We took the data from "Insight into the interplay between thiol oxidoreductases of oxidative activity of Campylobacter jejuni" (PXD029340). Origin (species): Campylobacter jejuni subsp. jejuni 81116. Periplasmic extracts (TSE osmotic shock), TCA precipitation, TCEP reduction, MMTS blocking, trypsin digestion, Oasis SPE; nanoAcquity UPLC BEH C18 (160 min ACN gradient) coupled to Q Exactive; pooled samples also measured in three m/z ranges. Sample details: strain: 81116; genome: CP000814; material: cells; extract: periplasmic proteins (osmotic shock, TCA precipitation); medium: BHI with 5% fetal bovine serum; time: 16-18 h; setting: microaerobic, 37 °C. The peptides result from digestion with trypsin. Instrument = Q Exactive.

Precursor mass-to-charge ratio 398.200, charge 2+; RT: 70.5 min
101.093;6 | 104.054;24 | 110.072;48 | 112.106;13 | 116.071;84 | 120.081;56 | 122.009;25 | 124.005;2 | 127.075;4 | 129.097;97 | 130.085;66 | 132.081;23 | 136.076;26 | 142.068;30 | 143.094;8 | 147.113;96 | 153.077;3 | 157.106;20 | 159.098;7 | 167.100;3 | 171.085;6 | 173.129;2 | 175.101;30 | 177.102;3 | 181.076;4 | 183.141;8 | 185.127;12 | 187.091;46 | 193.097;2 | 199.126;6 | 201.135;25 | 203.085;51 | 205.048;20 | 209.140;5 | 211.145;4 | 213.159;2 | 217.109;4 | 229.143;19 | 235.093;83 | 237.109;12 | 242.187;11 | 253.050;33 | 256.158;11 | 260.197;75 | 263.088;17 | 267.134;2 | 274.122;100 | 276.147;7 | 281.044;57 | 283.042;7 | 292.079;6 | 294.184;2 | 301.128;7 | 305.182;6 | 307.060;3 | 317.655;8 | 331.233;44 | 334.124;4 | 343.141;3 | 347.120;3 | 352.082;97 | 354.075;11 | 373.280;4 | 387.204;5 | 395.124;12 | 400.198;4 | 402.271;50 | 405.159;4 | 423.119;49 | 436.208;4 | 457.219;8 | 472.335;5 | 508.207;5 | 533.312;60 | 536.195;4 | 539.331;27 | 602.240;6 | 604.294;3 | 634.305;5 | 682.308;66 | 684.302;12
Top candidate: LC[Methylthio]MAALK
Probability correct: 0.99
Modified residues: methylthio (MMTS) blocking on C2
Elemental formula: C33H62N8O8S3
Theoretical neutral mass: 794.3853 Da
Bonds covered: 6 of 6
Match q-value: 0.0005
Protein: Vitamin D-binding protein (GC, Q3MHN5)
Location: 121-127
Taxon: Bos taurus
Measured neutral mass: 794.385 Da
Residues the ladder does not order: none
Assigned peaks: 104.05 = Imm-M, 130.09 = y1-17, 147.11 = y1, 235.09 = a2, 242.19 = y2-18, 260.20 = y2, 263.09 = b2, 274.12 = internal-MAA, 331.23 = y3, 352.08 = internal-C[Methylthio]MA, 387.20 = internal-MAAL, 402.27 = y4, 423.12 = internal-C[Methylthio]MAA, 533.31 = y5, 682.31 = y6